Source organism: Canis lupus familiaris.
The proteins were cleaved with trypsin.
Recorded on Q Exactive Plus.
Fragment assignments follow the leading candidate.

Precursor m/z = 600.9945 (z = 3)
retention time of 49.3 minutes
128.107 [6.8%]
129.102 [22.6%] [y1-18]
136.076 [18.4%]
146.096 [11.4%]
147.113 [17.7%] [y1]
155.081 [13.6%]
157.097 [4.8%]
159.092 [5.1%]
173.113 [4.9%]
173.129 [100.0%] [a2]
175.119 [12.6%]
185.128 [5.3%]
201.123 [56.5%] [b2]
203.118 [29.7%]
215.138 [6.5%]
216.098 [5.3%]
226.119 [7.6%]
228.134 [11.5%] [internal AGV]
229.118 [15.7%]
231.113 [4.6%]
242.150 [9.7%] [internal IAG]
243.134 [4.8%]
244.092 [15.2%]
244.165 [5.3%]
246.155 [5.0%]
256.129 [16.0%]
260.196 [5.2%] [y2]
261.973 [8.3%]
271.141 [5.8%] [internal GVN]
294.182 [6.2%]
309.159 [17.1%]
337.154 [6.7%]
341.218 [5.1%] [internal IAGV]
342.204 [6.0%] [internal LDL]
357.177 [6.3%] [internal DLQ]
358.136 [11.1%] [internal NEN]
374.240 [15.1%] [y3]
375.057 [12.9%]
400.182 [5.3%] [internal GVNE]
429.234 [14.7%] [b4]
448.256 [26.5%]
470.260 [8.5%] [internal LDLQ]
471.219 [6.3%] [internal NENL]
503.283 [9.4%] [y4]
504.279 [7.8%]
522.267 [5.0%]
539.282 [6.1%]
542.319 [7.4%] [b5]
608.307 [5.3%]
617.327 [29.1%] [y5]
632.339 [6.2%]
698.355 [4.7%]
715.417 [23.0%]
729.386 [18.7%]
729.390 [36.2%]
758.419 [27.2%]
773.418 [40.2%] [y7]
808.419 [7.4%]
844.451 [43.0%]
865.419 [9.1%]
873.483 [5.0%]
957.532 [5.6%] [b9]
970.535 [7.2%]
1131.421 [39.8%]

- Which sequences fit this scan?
  1. TVLDLQSSIAGVNENLK (firm, 99%)